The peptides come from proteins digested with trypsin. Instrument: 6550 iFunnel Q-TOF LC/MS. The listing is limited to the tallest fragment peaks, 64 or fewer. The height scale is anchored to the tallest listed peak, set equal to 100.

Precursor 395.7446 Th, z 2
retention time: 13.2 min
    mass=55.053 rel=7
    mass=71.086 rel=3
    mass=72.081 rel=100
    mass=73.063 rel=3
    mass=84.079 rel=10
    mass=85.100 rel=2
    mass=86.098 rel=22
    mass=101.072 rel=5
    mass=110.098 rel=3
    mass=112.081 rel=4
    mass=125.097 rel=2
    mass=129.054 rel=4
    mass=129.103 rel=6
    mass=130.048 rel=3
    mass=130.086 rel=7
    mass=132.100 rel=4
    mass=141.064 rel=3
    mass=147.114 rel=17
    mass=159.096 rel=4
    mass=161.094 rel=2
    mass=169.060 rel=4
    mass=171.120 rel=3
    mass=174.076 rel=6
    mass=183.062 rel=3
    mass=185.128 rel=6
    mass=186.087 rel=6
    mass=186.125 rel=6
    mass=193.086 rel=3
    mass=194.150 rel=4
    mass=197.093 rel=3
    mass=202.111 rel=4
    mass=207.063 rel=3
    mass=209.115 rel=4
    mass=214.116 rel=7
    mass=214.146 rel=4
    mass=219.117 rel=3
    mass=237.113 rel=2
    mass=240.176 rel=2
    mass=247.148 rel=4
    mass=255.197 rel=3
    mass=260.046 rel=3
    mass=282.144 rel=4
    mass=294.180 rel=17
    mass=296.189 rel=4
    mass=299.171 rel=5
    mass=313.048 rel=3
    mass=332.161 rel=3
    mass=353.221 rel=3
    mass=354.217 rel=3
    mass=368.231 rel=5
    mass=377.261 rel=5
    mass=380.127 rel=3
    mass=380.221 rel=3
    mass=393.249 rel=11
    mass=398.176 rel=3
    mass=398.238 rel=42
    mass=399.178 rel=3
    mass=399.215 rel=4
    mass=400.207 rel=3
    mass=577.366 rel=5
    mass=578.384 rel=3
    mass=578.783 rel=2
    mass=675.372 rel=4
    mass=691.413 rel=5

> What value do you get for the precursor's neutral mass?
789.475 Da, from (m/z − 1.00728) × 2.

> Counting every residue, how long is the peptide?
7 residues in total.

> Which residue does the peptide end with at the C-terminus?
Lysine (K)

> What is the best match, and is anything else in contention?
VNAIVFK (high, 90%)

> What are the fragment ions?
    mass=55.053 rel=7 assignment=n/a
    mass=71.086 rel=3 assignment=n/a
    mass=72.081 rel=100 assignment=imm. V
    mass=73.063 rel=3 assignment=n/a
    mass=84.079 rel=10 assignment=imm. K-NH3
    mass=85.100 rel=2 assignment=n/a
    mass=86.098 rel=22 assignment=imm. L/I
    mass=101.072 rel=5 assignment=n/a
    mass=110.098 rel=3 assignment=n/a
    mass=112.081 rel=4 assignment=n/a
    mass=125.097 rel=2 assignment=n/a
    mass=129.054 rel=4 assignment=n/a
    mass=129.103 rel=6 assignment=y1-H2O
    mass=130.048 rel=3 assignment=n/a
    mass=130.086 rel=7 assignment=y1-NH3
    mass=132.100 rel=4 assignment=n/a
    mass=141.064 rel=3 assignment=n/a
    mass=147.114 rel=17 assignment=y1
    mass=159.096 rel=4 assignment=n/a
    mass=161.094 rel=2 assignment=n/a
    mass=169.060 rel=4 assignment=n/a
    mass=171.120 rel=3 assignment=n/a
    mass=174.076 rel=6 assignment=n/a
    mass=183.062 rel=3 assignment=n/a
    mass=185.128 rel=6 assignment=internal AI
    mass=186.087 rel=6 assignment=internal NA
    mass=186.125 rel=6 assignment=a2
    mass=193.086 rel=3 assignment=n/a
    mass=194.150 rel=4 assignment=n/a
    mass=197.093 rel=3 assignment=b2-NH3
    mass=202.111 rel=4 assignment=n/a
    mass=207.063 rel=3 assignment=n/a
    mass=209.115 rel=4 assignment=n/a
    mass=214.116 rel=7 assignment=b2
    mass=214.146 rel=4 assignment=n/a
    mass=219.117 rel=3 assignment=n/a
    mass=237.113 rel=2 assignment=n/a
    mass=240.176 rel=2 assignment=n/a
    mass=247.148 rel=4 assignment=n/a
    mass=255.197 rel=3 assignment=n/a
    mass=260.046 rel=3 assignment=n/a
    mass=282.144 rel=4 assignment=n/a
    mass=294.180 rel=17 assignment=y2
    mass=296.189 rel=4 assignment=n/a
    mass=299.171 rel=5 assignment=internal NAI
    mass=313.048 rel=3 assignment=n/a
    mass=332.161 rel=3 assignment=n/a
    mass=353.221 rel=3 assignment=n/a
    mass=354.217 rel=3 assignment=n/a
    mass=368.231 rel=5 assignment=n/a
    mass=377.261 rel=5 assignment=n/a
    mass=380.127 rel=3 assignment=n/a
    mass=380.221 rel=3 assignment=n/a
    mass=393.249 rel=11 assignment=y3
    mass=398.176 rel=3 assignment=n/a
    mass=398.238 rel=42 assignment=b4
    mass=399.178 rel=3 assignment=n/a
    mass=399.215 rel=4 assignment=n/a
    mass=400.207 rel=3 assignment=n/a
    mass=577.366 rel=5 assignment=y5
    mass=578.384 rel=3 assignment=n/a
    mass=578.783 rel=2 assignment=n/a
    mass=675.372 rel=4 assignment=n/a
    mass=691.413 rel=5 assignment=y6

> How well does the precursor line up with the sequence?
Error -0.3 ppm vs. calculated m/z 395.7447.